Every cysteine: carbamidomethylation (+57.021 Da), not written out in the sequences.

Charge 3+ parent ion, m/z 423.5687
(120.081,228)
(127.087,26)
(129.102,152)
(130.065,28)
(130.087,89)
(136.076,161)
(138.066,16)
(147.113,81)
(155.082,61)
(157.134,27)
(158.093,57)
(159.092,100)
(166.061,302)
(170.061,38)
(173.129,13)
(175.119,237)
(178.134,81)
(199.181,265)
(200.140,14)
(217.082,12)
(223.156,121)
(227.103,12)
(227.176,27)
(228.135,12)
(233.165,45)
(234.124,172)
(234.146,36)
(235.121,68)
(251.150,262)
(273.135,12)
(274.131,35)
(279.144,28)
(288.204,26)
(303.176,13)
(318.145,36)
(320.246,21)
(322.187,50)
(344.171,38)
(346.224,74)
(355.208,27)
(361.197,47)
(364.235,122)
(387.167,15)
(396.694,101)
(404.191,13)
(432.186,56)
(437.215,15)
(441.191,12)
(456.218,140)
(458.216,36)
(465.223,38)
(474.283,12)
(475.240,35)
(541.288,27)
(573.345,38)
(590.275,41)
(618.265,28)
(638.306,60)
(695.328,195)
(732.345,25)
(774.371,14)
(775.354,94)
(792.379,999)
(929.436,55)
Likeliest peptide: IIIHPGYNWR
Est. probability: 0.99
Formula: C61H89N17O13 | Calculated mass: 1267.6826 Da | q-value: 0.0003 | Precursor neutral mass: 1267.684 Da
Annotated peaks: internal PG-CO at 127.09; immonium Y at 136.08; internal PG at 155.08; y1-NH3 at 158.09; immonium W at 159.09; y1 at 175.12; a2 at 199.18; internal IH-CO at 223.16; b2 at 227.18; internal HP at 235.12; internal IH at 251.15; internal PGY at 318.15; y2-NH3 at 344.17; y2 at 361.20; internal IIH at 364.24; y6 2+ at 396.69; internal PGYN at 432.19; y3-NH3 at 458.22; y7 2+ at 465.22; y3 at 475.24; internal PGYNW at 618.27; y4 at 638.31; y5 at 695.33; y6-NH3 at 775.35; y6 at 792.38; y7 at 929.44

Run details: enzyme=trypsin. Run on Q Exactive, fragmented with HCD.